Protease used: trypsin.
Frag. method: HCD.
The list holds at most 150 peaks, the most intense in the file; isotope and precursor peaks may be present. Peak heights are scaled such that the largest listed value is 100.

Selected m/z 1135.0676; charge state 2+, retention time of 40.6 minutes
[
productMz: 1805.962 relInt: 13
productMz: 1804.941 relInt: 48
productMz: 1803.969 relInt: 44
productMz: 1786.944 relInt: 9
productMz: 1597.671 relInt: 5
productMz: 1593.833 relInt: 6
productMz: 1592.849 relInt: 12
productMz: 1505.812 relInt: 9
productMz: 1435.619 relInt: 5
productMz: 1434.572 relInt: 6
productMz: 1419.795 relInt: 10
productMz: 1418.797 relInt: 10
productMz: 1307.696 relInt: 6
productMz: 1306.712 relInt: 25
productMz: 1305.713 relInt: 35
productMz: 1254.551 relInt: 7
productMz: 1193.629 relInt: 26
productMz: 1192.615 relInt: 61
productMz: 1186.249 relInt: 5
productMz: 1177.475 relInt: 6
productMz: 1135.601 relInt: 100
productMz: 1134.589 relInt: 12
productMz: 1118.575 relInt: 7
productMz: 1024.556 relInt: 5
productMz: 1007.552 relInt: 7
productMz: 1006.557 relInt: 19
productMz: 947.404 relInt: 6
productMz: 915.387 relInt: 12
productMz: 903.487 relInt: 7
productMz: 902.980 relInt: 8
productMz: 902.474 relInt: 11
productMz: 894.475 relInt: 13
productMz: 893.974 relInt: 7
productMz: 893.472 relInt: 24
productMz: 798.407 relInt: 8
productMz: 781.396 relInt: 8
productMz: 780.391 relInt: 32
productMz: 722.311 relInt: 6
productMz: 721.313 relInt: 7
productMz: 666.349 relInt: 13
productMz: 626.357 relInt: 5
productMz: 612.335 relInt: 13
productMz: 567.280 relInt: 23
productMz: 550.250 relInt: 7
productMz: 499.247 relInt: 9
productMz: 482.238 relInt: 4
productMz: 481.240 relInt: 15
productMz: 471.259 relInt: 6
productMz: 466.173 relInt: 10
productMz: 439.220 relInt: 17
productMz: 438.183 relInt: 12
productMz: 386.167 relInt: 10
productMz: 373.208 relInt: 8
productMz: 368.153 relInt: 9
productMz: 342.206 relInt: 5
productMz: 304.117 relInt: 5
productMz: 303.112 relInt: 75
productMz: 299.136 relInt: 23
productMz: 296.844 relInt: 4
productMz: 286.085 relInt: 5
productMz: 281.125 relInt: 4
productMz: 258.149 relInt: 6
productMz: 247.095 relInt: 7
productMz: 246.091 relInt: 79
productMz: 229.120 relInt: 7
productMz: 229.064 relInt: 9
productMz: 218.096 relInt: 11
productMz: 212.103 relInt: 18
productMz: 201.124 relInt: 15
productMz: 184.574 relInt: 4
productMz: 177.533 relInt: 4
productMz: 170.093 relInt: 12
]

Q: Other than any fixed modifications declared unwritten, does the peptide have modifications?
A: No, none.

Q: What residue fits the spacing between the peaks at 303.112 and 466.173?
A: The separation is 163.061, consistent with tyrosine (Y) at residue mass 163.063.

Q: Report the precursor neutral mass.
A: A neutral mass of 2268.121 Da follows from (m/z − 1.00728) × 2.

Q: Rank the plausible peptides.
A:
* NMGYPNSSIIGEIINVQYEK - firm

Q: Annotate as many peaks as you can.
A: int SI = 201.124 | int PN = 212.103 | a2 = 218.096 | b2-NH3 = 229.064 | b2 = 246.091 | b2 isotope = 247.095 | y2-H2O = 258.149 | int PNS-H2O = 281.125 | b3-NH3 = 286.085 | int PNS = 299.136 | b3 = 303.112 | b3 isotope = 304.117 | int PNSS = 386.167 | a4 = 438.183 | y3 = 439.220 | b4 = 466.173 | y4-NH3 = 550.250 | y4 = 567.280 | int PNSSII = 612.335 | y5 = 666.349 | y6 = 780.391 | y6 isotope = 781.396 | y7 = 893.472 | y7 isotope = 894.475 | y16++ = 902.474 | y16++ isotope = 902.980 | y16++ 2nd isotope = 903.487 | b9-NH3 = 947.404 | y8 = 1006.557 | y9-NH3 = 1118.575 | y10 = 1192.615 | y11 = 1305.713 | y11 isotope = 1306.712 | y12 = 1418.797 | y12 isotope = 1419.795 | y13 = 1505.812 | y14 = 1592.849 | y16-NH3 = 1786.944 | y16 = 1803.969